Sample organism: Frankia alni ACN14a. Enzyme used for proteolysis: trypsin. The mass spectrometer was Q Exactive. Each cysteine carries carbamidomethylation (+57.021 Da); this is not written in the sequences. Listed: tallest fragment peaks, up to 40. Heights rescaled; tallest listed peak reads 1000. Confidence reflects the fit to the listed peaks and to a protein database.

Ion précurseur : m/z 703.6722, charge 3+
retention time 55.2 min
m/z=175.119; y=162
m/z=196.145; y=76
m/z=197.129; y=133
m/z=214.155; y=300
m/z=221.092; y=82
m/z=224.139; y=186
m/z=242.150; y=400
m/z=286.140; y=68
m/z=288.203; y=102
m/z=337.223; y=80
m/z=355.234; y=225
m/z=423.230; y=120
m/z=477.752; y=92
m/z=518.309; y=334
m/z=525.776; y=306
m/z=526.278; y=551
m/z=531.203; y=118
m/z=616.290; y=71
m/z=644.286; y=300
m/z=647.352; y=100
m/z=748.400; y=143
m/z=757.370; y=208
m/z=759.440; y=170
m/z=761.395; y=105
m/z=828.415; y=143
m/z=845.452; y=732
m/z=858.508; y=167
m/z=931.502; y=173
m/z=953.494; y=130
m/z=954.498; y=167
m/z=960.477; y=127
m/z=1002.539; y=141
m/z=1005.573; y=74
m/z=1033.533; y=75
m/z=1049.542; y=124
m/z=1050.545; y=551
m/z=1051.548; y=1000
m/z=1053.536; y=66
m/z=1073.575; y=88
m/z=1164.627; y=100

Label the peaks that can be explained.
175.119 [y1 +R] | 518.309 [y4 +PVF] | 647.352 [y5 +E] | 748.400 [y6 +T] | 845.452 [y7 +P] | 423.230 [y7^2] | 960.477 [y8 +D] | 531.203 [b4] | 644.286 [b5 +I] | 757.370 [b6 +L] | 828.415 [b7 +A] | 616.290 [a5]

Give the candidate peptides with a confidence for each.
HFDMILATGYDPTEPVFR
Probability correct: 0.99
Other possibilities: none found

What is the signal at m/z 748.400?
m/z 748.400 = y6; the last 6 residues (TEPVFR), charge 1+.

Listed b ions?
b4, b5, b6 and b7.